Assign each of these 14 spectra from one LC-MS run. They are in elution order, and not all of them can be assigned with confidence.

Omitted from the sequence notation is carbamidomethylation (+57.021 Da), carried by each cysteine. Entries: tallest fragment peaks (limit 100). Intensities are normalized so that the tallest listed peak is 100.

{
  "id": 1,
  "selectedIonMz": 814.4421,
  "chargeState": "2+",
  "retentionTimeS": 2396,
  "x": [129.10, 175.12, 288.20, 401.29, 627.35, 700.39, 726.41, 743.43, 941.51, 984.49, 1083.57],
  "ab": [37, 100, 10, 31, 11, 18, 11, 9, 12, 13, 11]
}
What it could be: {"LDGNKVEEGREILR": "strong"}
Formula: C68H118N22O24
Neutral mass: 1626.870 Da
Assigned peaks:
- 175.12: y1
- 401.29: y3
- 700.39: y12^2
- 1083.57: y9-NH3
- 627.35: b6
- 288.20: y2

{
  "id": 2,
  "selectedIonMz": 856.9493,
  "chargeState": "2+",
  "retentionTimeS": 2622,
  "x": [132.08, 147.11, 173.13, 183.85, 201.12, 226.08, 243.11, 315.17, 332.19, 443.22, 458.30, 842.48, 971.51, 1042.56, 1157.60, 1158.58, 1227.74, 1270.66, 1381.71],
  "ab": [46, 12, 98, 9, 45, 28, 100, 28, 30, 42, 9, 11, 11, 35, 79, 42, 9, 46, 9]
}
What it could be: {"SLNQIDAENNRPTLK": "very strong"}
Formula: C71H121N23O26
Neutral mass: 1711.884 Da
Assigned peaks:
- 243.11: NQ internal
- 173.13: a2
- 1157.60: y10
- 1270.66: y11
- 201.12: b2
- 443.22: b4
- 1042.56: y9
- 315.17: b3
- 147.11: y1
- 971.51: y8
- 842.48: y7
- 458.30: y4
- 1381.71: y12-NH3

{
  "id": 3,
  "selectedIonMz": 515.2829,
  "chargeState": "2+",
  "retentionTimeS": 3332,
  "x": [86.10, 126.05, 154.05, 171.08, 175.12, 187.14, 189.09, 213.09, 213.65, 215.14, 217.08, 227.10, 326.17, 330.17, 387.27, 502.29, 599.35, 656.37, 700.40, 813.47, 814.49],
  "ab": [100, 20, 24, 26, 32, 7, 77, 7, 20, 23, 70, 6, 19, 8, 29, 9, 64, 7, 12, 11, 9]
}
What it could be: {"SEITPDLVR": "very strong"}
Formula: C44H76N12O16
Protein: Aspartyl/glutamyl-tRNA(Asn/Gln) amidotransferase subunit C (gatC, A0A147EUS2)
Neutral mass: 1028.551 Da
Assigned peaks:
- 86.10: imm L/I
- 189.09: a2
- 217.08: b2
- 599.35: y5
- 175.12: y1
- 387.27: y3
- 215.14: IT internal
- 326.17: PDL internal
- 700.40: y6
- 502.29: y4
- 330.17: b3
- 213.09: PD internal
- 187.14: IT-CO internal

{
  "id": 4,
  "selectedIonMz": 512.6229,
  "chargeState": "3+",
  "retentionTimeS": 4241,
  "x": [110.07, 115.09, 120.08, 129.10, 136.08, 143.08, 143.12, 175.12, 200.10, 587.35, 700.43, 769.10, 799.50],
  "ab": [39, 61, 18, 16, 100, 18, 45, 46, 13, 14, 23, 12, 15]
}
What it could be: {"AAGIASEHVLLGLER": "strong"}
Formula: C67H114N20O21
Neutral mass: 1534.847 Da
Assigned peaks:
- 115.09: a2
- 175.12: y1
- 110.07: imm H
- 700.43: y6
- 143.08: b2
- 799.50: y7
- 587.35: y5
- 200.10: b3

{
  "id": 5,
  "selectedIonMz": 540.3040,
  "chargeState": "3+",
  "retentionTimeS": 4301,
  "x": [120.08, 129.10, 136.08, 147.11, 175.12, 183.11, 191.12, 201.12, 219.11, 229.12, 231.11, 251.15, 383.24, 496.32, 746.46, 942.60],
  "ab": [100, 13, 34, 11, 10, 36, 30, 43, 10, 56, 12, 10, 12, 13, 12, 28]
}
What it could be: {"LDAFTEPVHILHVK": "strong"}
Formula: C76H119N19O20
Neutral mass: 1617.890 Da
Assigned peaks:
- 120.08: imm F
- 229.12: b2
- 201.12: a2
- 191.12: AF-CO internal
- 942.60: y8
- 129.10: y1-H2O
- 496.32: y4
- 746.46: y6
- 383.24: y3
- 147.11: y1
- 219.11: AF internal
- 251.15: HI internal

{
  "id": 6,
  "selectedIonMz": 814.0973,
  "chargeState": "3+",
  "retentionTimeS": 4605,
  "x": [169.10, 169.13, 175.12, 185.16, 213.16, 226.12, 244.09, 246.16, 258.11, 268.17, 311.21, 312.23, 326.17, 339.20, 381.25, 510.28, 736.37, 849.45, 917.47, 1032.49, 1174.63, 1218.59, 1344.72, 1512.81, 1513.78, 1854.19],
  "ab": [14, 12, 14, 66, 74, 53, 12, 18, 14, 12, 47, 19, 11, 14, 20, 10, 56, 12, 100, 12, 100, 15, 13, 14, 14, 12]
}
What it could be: {"VLQDAAASTAPAGLPVELPEHTPR": "strong"}
Formula: C107H174N30O35
Neutral mass: 2439.270 Da
Assigned peaks:
- 1174.63: y10
- 213.16: b2
- 185.16: a2
- 736.37: y6
- 226.12: PAG internal
- 258.11: DAA internal
- 1512.81: y14
- 175.12: y1
- 169.10: AP internal
- 339.20: PAGL internal
- 1344.72: y12
- 268.17: GLP internal
- 244.09: QD internal
- 849.45: y7
- 326.17: PVE internal
- 510.28: y4
Looks chimeric with: VLVVSVDPGISTTDAR, charge 2, m/z 814.95; its peaks: y2 246.16, b3 312.23, y9 917.47, y10 1032.49, y12 1218.59

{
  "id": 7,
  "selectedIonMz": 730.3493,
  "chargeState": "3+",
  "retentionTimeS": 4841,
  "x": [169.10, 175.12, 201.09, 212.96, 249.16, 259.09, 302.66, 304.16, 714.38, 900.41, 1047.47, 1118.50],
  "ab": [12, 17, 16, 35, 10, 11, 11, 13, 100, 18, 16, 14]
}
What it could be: {"ELAREDDAFAEEVPALEER": "strong"}
Formula: C93H145N25O36
Neutral mass: 2188.026 Da
Assigned peaks:
- 714.38: y6
- 900.41: b8
- 175.12: y1
- 1047.47: b9
- 201.09: AE internal
- 1118.50: b10
- 304.16: y2
- 169.10: PA internal
- 259.09: EE internal

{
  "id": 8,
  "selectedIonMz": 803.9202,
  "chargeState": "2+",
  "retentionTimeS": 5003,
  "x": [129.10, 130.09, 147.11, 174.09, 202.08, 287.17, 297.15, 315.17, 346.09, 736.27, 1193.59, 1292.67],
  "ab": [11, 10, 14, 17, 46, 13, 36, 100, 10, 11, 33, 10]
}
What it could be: {"NSLVVDDDYQVLVK": "strong"}
Formula: C71H115N17O25
Neutral mass: 1605.826 Da
Assigned peaks:
- 315.17: b3
- 202.08: b2
- 297.15: b3-H2O
- 1193.59: y10
- 174.09: a2
- 147.11: y1
- 287.17: a3
- 129.10: y1-H2O
- 1292.67: y11
- 346.09: DDD internal
- 130.09: y1-NH3

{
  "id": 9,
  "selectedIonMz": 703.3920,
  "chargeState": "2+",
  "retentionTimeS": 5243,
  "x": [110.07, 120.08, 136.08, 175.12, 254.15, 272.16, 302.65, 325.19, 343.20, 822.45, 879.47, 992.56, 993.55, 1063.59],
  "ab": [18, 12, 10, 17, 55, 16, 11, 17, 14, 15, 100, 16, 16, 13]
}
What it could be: {"ASLAAIGGTGIFATR": "strong"}
Formula: C62H104N18O19
Neutral mass: 1404.769 Da
Assigned peaks:
- 879.47: y9
- 254.15: b3-H2O
- 325.19: b4-H2O
- 175.12: y1
- 272.16: b3
- 992.56: y10
- 822.45: y8
- 343.20: b4
- 1063.59: y11
- 120.08: imm F

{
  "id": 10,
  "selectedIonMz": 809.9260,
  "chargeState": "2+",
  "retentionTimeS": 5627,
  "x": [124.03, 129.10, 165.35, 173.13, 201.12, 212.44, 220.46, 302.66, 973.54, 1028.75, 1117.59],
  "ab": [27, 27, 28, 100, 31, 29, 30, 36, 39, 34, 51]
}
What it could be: {"SLTEASGPSWTTILR": "weak"}
Neutral mass: 1617.837 Da
Assigned peaks:
- 173.13: a2
- 1117.59: y10
- 973.54: y8
- 201.12: b2

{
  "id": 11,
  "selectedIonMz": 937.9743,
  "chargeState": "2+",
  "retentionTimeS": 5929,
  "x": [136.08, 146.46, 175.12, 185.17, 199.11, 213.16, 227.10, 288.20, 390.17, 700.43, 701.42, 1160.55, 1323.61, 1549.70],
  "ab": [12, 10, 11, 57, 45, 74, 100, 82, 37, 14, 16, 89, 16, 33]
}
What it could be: {"VLLPEYPTDDLESDLR": "strong"}
Formula: C83H131N19O30
Neutral mass: 1873.934 Da
Assigned peaks:
- 227.10: PE internal
- 1160.55: y10
- 288.20: y2
- 213.16: b2
- 185.17: a2
- 199.11: PT internal
- 390.17: PEY internal
- 1549.70: y13
- 1323.61: y11
- 136.08: imm Y
- 175.12: y1

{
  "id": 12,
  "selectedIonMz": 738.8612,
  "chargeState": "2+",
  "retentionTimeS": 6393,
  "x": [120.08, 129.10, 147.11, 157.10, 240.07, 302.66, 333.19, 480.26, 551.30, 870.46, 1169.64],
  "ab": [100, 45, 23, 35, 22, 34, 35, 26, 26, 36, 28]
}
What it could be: {"VGTDFSGYVAFWK": "very strong"}
Formula: C72H97N15O19
Neutral mass: 1475.708 Da
Assigned peaks:
- 120.08: imm F
- 129.10: a2
- 870.46: y7
- 333.19: y2
- 157.10: b2
- 480.26: y3
- 551.30: y4
- 147.11: y1

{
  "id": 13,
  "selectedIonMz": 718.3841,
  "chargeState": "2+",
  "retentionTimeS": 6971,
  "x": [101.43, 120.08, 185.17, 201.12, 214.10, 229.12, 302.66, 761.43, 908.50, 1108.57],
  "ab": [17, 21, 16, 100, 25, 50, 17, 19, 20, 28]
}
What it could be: {"DIVAEFTQFPLR": "strong"}
Formula: C67H102N16O19
Neutral mass: 1434.754 Da
Assigned peaks:
- 201.12: a2
- 229.12: b2
- 1108.57: y9
- 120.08: imm F
- 908.50: y7
- 761.43: y6

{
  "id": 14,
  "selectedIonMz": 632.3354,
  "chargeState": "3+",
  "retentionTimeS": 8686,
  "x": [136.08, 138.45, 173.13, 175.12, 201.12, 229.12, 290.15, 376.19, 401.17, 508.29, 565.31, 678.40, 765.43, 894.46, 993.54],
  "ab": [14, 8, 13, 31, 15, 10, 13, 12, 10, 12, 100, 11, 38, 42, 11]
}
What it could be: {"AAFLDLGDVVESLGGLYR": "strong"}
Formula: C86H135N21O27
Neutral mass: 1893.984 Da
Assigned peaks:
- 565.31: y5
- 894.46: y8
- 765.43: y7
- 175.12: y1
- 201.12: SL internal
- 136.08: imm Y
- 173.13: SL-CO internal
- 290.15: b3
- 508.29: y4
- 376.19: FLD internal
- 678.40: y6
- 993.54: y9
- 401.17: DLGD internal
- 229.12: LD internal

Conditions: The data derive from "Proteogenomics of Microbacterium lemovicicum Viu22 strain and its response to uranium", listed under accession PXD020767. Species: Microbacterium sp. LEw-1055. Experimental condition: strain: Viu22. The enzyme used for digestion was trypsin. Measurements were performed with Q Exactive HF as the instrument.